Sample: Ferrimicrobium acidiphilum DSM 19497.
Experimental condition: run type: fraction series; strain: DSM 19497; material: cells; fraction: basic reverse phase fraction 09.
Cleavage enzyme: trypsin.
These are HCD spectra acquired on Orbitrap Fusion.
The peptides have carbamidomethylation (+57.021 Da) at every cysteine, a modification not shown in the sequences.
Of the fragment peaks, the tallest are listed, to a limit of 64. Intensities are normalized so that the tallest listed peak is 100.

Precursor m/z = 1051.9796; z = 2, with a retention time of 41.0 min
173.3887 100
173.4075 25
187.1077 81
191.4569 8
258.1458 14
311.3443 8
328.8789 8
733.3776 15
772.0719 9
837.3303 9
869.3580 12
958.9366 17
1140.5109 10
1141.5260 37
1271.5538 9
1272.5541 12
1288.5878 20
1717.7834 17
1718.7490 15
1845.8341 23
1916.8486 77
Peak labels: {"y2": 187.1077, "y3": 258.1458, "y8": 869.3580, "b6": 733.3776, "b14": 1717.7834, "b15": 1845.8341, "b16": 1916.8486, "b16++": 958.9366}
Peptide: LFTLEEVECIAHCDQAPA (probable)
PTMs: only the fixed ones
Chemical formula: C90H139N23O31S2
Calculated monoisotopic mass: 2101.9449 Da
Error: -0.1 ppm
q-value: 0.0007
From protein: NADH-quinone oxidoreductase subunit E (nuoE, A0A0D8FWK8)
Position in protein: 115-132
Protein's organism: Ferrimicrobium acidiphilum
Observed mass: 2101.945 Da
Cleavage: one end was not made by the enzyme
Order not fixed by the main ion series: L1-E6, V7-I10, A11-D14, P17-A18